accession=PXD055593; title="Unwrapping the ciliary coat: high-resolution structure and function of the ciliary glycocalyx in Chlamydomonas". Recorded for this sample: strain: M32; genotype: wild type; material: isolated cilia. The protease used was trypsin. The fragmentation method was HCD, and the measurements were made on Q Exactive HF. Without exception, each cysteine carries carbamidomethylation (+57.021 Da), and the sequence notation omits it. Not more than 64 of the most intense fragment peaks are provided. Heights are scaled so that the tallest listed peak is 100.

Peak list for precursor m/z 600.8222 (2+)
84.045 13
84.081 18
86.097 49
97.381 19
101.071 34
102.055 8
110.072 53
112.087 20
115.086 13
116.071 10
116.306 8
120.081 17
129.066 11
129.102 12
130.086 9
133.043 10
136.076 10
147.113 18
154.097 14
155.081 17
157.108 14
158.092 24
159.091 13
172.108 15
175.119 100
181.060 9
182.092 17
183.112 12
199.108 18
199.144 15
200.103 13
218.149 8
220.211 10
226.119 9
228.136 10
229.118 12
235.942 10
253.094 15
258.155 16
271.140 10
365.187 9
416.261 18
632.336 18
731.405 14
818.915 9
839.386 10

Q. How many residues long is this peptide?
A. Its length is 11 residues.

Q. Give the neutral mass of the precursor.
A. Taking the proton mass 1.00728 off the m/z and then multiplying by 2 gives 1199.630 Da.

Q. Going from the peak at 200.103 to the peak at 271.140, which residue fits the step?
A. The gap equals 71.037 and corresponds to alanine (A), which has a residue mass of 71.037.

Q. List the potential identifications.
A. QAAAQVTDLQR
Match confidence: confident, 99%

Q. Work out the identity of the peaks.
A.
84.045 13 imm(Q-NH3)
84.081 18 ?
86.097 49 imm(L/I)
97.381 19 ?
101.071 34 a1
102.055 8 ?
110.072 53 ?
112.087 20 imm(R-NH3)
115.086 13 ?
116.071 10 ?
116.306 8 ?
120.081 17 ?
129.066 11 ?
129.102 12 ?
130.086 9 ?
133.043 10 ?
136.076 10 ?
147.113 18 ?
154.097 14 ?
155.081 17 ?
157.108 14 y1-H2O
158.092 24 y1-NH3
159.091 13 ?
172.108 15 a2
175.119 100 y1
181.060 9 ?
182.092 17 b2-H2O
183.112 12 ?
199.108 18 ?
199.144 15 ?
200.103 13 b2
218.149 8 ?
220.211 10 ?
226.119 9 ?
228.136 10 ?
229.118 12 ?
235.942 10 ?
253.094 15 ?
258.155 16 ?
271.140 10 b3
365.187 9 ?
416.261 18 y3
632.336 18 y5
731.405 14 y6
818.915 9 ?
839.386 10 ?

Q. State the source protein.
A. Dynein beta chain, flagellar outer arm (ODA4, Q39565), residues 3132 to 3142; it is shared, with other genes numbering 1.